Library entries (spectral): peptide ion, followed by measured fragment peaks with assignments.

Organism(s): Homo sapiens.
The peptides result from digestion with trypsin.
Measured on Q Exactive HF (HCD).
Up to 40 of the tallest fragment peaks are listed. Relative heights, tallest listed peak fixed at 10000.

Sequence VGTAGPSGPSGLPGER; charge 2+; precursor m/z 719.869
110.072 (2231)
119.652 (1098)
129.102 (1339) = a2
136.076 (1942)
143.118 (1488)
145.097 (1110)
155.082 (1382) = internal-GP
157.097 (1864) = b2
159.077 (1105) = internal-GT
171.076 (1646)
175.119 (4331) = y1
182.646 (1071)
185.091 (1406) = internal-PS
187.887 (1248)
210.734 (7505)
212.104 (1973)
224.104 (1307) = internal-GPS-H2O
225.463 (1212)
226.118 (1337) = internal-AGP
240.135 (4773) = b3-H2O
242.114 (1597) = internal-GPS
258.145 (1753) = b3
283.177 (1680)
287.136 (1231) = y2-NH3
300.118 (1282)
311.172 (1423) = b4-H2O
361.184 (1285) = y3
368.195 (1296) = b5-H2O
441.209 (1409) = y4-NH3
458.236 (10000) = y4
490.768 (1658)
527.270 (2404) = y11++
601.338 (1218)
635.281 (1309)
727.355 (5483)
812.428 (8716) = y8
869.447 (7725) = y9
956.473 (2510) = y10
1053.535 (9019) = y11
1110.555 (6787) = y12
Confidence in the match: confident

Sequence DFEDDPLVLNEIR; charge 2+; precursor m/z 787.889
102.056 (304) = Imm-E
110.072 (327)
120.081 (2759) = Imm-F
136.076 (424)
159.092 (358)
175.087 (438)
175.119 (1505) = y1
183.149 (1222) = internal-PL-CO
211.144 (1549) = internal-PL
217.097 (345)
227.067 (277)
227.175 (325)
228.135 (306) = internal-LN
235.108 (10000) = a2
246.091 (320)
263.103 (2915) = b2
288.202 (2074) = y2
310.212 (329) = internal-PLV
326.171 (435) = internal-DPL
342.094 (998) = internal-EDD-H2O
342.203 (963)
360.105 (376) = internal-EDD
392.144 (839) = b3
417.245 (420) = y3
425.239 (341) = internal-DPLV
455.287 (503)
456.290 (1270)
531.290 (1453) = y4
569.375 (553)
644.374 (4424) = y5
743.443 (2358) = y6
856.525 (977) = y7
936.549 (301) = y8-NH3
953.473 (415)
953.578 (8423) = y8
1068.606 (1116) = y9
1183.637 (1555) = y10
1199.437 (282)
1312.676 (464) = y11
1445.335 (295)
Confidence in the match: confident